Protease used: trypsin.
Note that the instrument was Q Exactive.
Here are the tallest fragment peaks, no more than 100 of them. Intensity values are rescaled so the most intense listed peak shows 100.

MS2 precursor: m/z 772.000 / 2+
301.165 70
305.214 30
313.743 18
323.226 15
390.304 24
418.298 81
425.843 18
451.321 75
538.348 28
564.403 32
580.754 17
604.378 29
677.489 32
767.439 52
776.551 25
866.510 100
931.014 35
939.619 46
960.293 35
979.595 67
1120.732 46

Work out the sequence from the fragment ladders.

The precursor ion at m/z 772.000 carries charge 2+, so its neutral mass is 1541.985 Da.

Starting from water plus a proton (19.018), the y series reads from the C-terminus:
y1 451.321: +432.303 = K(+304.21)
y2 564.403: +113.082 = L/I
y3 677.489: +113.086 = L/I
y4 776.551: +99.062 = V
y5 939.619: +163.068 = Y
From the last y ion up to MH+: 603.37 = tentatively L/I + W, after taking off the terminal +304.21, order unknown

b ions, from the N-terminus, starting at a proton (1.007):
b1 418.298: +417.291 = L/I with the terminal +304.21
b2 604.378: +186.080 = W
b3 767.439: +163.061 = Y
b4 866.510: +99.071 = V
b5 979.595: +113.085 = L/I
Remaining mass between the last b ion and MH+ - H2O: 545.39 = tentatively K(+304.21) + L/I, order unknown

The match is the peptide (+304.21)-LWYVLLK(+304.21). Its calculated mass is 1541.983 Da. Caveat: nothing in these steps tells L from I.

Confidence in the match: high
Ions assigned: 305.214: whole tag, 390.304: a1, 418.298: b1, 451.321: y1, 564.403: y2, 604.378: b2, 677.489: y3, 767.439: b3, 776.551: y4, 866.510: b4, 939.619: y5, 979.595: b5